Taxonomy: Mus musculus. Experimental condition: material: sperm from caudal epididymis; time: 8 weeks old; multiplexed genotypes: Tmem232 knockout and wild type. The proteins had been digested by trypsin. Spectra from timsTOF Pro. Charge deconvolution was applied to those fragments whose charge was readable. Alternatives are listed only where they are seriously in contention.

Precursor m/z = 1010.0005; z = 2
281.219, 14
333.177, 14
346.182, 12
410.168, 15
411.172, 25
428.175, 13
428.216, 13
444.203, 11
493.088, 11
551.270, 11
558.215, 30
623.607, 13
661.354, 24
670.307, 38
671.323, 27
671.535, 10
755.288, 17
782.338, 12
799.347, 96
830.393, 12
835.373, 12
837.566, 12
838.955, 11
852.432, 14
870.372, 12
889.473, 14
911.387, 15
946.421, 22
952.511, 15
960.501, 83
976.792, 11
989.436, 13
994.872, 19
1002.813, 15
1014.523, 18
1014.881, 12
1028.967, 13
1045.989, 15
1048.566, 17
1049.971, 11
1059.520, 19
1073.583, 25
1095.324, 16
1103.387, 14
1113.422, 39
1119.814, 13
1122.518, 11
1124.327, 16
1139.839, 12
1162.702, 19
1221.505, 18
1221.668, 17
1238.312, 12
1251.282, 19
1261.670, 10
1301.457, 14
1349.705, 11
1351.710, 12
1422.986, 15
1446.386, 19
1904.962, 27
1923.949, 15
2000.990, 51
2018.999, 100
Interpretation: DPSQELEFIADILSQDAK
Probability: 0.90
Mods: none; Calculated monoisotopic mass: 2017.9844 Da; Share of listed intensity explained: 38%; Bond coverage: 8 of 17; Taxon: Mus musculus; Measured neutral mass: 2017.986 Da; Order not fixed by the main ion series: D1-Q4, E5-L6, D11-I12, L13-Q15, D16-K18
Matched peaks:
  2018.999 parent
  799.347 b7
  960.501 y9
  670.307 b6
  1073.583 y10
  661.354 y6
  946.421 b8
  1059.520 b9
  410.168 b4-H2O
  889.473 y8
  333.177 y3
  428.175 b4
  1349.705 y12
  444.203 y4-NH3